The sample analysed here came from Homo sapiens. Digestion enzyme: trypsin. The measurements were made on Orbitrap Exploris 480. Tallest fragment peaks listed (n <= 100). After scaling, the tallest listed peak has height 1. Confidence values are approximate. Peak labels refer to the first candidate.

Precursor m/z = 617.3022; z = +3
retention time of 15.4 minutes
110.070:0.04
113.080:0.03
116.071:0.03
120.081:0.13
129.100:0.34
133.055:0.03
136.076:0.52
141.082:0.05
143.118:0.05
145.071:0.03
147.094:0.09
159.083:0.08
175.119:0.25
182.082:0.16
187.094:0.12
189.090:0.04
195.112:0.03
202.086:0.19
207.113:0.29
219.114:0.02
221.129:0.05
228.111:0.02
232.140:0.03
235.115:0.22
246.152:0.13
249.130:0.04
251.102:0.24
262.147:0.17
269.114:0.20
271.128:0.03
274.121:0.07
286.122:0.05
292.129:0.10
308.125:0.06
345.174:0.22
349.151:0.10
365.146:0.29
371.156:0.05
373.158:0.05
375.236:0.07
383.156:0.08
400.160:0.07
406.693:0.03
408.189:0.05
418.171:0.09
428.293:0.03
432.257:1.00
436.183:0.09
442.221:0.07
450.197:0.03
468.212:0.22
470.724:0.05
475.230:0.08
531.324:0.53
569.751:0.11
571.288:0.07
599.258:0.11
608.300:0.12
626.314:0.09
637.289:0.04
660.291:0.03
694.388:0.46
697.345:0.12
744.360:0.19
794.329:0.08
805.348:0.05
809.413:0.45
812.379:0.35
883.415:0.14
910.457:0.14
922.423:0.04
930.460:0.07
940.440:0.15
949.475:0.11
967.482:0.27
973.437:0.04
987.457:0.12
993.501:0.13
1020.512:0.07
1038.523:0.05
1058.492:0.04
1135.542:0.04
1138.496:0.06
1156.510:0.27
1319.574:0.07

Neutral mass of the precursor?
It comes to 1848.885 Da, via (m/z − 1.00728) × 3.

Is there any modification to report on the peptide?
No, there is none to report.

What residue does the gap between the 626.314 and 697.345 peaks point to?
Gap 71.031: alanine (A), residue mass 71.037.

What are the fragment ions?
432.26 = y4, 531.32 = y5, 136.08 = Y immonium, 694.39 = y6, 809.41 = y7, 812.38 = b8, 1156.51 = b12, 967.48 = y9, 175.12 = y1, 345.17 = b3, 468.21 = int. PPSAD, 744.36 = y15-H2O²⁺, 940.44 = b10, 910.46 = y8, 883.42 = b9, 697.35 = b7, 608.30 = b6-H2O, 569.75 = b12-H2O²⁺, 949.48 = y9-H2O, 626.31 = b6, 1020.51 = y10-H2O, 375.24 = y3, 1319.57 = b13, 1138.50 = b12-H2O, 1038.52 = y10, 470.72 = b10²⁺, 371.16 = int. PSAD, 1135.54 = y11-H2O, 922.42 = b10-H2O, 660.29 = b13²⁺, 195.11 = int. PP, 406.69 = b8²⁺

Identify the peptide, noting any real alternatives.
KTDPPSADAGTDYVGISR
Reliability: confident

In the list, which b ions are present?
b3, b6, b7, b8, b9, b10, b12 and b13.